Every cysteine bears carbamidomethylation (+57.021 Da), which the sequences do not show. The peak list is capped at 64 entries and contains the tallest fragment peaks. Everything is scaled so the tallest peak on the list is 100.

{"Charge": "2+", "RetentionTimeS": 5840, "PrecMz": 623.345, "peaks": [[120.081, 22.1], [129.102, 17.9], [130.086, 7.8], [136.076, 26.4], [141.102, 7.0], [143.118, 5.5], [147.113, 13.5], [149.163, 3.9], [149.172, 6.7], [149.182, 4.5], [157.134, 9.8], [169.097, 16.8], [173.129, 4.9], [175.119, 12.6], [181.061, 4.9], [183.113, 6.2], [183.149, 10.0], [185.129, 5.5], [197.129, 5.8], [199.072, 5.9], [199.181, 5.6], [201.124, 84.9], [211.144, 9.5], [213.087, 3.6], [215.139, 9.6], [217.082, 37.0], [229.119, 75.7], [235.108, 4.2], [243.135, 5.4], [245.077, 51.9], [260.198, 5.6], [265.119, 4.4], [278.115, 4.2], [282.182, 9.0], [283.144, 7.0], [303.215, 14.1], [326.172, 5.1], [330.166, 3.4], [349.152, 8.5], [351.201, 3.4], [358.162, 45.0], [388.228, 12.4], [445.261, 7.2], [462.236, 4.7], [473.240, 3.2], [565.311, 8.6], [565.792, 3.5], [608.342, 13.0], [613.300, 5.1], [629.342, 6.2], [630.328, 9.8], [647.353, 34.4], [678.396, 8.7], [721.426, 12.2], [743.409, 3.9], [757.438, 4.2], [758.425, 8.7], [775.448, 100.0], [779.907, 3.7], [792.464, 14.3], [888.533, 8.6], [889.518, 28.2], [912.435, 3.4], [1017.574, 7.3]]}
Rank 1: DLEIPLFDRK
Reliability: firm, 99%
PTMs: none
Elemental formula: C57H92N14O17
Intensity explained: 54%
Protein: LysR substrate binding domain protein (HMPREF0397_1041, D5RCV6)
Species: Fusobacterium nucleatum
Neutral mass: 1244.675 Da
Peak labels: 775.45 (y6), 201.12 (a2), 229.12 (b2), 358.16 (b3), 120.08 (imm. F), 129.10 (y1-18), 303.22 (y2), 147.11 (y1), 388.23 (y6^2), 183.15 (IP-28 internal), 215.14 (LE-28 internal), 211.14 (IP internal), 678.40 (y5), 758.43 (y6-17), 565.31 (y4), 888.53 (y7), 130.09 (y1-17), 1017.57 (y8), 629.34 (PLFDR internal), 243.14 (LE internal), 757.44 (y6-18), 330.17 (a3), 473.24 (PLFD internal)
Probable second peptide in the scan: DELPAIYNALK (2+), giving 245.08 (b2), 260.20 (y2), 608.34 (y5), 721.43 (y6), 792.46 (y7), 889.52 (y8)

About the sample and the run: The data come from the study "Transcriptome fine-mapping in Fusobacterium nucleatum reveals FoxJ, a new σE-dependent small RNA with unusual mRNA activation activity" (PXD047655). The origin of the sample is Fusobacterium nucleatum subsp. nucleatum ATCC 23726. Experimental condition: strain: ATCC 23726; material: cells; genome: NZ_CP028109.1. The protease here was trypsin. The fragmentation method was HCD, and the measurements were made on Orbitrap Fusion.